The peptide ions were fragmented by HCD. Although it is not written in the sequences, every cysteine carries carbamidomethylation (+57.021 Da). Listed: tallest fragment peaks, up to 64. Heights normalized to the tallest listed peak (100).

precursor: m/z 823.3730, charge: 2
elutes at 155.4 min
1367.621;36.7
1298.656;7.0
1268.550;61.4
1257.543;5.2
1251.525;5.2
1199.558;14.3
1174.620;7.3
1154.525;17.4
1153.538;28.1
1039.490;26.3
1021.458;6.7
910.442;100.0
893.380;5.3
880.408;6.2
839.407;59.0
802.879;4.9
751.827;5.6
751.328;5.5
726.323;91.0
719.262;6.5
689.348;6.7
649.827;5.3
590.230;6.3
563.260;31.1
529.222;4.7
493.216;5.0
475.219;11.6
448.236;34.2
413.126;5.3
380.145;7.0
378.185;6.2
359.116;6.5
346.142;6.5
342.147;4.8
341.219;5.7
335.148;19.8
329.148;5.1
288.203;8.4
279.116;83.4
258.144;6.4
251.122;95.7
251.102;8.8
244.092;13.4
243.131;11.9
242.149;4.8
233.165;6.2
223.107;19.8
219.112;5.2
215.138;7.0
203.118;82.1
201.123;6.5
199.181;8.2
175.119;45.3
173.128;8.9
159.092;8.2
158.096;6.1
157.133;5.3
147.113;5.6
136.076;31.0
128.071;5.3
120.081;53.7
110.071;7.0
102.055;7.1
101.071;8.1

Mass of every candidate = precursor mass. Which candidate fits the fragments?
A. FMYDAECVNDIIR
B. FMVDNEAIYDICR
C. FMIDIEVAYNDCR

Option B: FMVDNEAIYDICR. b and y ions with a match: 4 for A, 14 for B and 4 for C.

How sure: 99%
Peak assignments: 910.442 -> y7; 251.122 -> a2; 726.323 -> y5; 279.116 -> b2; 1268.550 -> y10; 839.407 -> y6; 120.081 -> Imm-F; 175.119 -> y1; 1367.621 -> y11; 448.236 -> y3; 563.260 -> y4; 136.076 -> Imm-Y; 1153.538 -> y9; 1039.490 -> y8; 335.148 -> y2; 244.092 -> int(NE); 102.055 -> Imm-E; 1021.458 -> y8-H2O; 346.142 -> int(MVD); 719.262 -> b6-NH3; 590.230 -> b5-NH3; 378.185 -> b3; 1251.525 -> y10-NH3; 329.148 -> int(VDN); 493.216 -> b4